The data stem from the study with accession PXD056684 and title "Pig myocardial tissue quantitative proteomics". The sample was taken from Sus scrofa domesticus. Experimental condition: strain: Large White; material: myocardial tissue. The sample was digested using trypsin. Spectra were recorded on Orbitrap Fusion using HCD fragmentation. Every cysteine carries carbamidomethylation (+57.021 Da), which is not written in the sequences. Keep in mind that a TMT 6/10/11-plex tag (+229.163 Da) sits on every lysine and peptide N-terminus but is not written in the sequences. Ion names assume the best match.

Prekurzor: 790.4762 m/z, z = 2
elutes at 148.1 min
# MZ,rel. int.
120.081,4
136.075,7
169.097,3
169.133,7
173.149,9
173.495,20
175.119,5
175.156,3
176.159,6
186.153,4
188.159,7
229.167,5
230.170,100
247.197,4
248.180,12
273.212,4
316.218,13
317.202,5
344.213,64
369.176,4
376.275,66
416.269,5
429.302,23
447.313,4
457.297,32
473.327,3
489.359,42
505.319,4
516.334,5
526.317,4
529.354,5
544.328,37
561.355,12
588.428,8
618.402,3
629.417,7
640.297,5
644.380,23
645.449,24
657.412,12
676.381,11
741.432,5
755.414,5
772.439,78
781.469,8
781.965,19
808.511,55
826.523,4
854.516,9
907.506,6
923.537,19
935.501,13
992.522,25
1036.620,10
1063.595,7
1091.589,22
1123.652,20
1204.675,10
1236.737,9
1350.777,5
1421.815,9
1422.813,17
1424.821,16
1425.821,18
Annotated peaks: whole tag (230.170) | b5 (772.439) | y1 (376.275) | b1 (344.213) | y5 (808.511) | y2 (489.359) | b3 (544.328) | b2 (457.297) | b7 (992.522) | y4 (645.449) | a2 (429.302) | b8 (1091.589) | y8 (1123.652) | y6 (923.537) | parent-NH3++ (781.965) | a1 (316.218) | b6 (935.501) | b4 (657.412) | y7 (1036.620) | b9 (1204.675) | y9 (1236.737) | y3 (588.428) | parent-H2O++ (781.469) | imm Y (136.075) | a4 (629.417) | a8 (1063.595) | a6 (907.506) | a3 (516.334) | b5-NH3 (755.414) | b3-H2O (526.317)
Call: NLSLDYGVLK
Probability: 99%
Calculated monoisotopic mass: 1578.9387 Da | Matched intensity: 74% | Bonds covered: 9 of 9 | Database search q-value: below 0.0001 | Order not shown by the fragments: none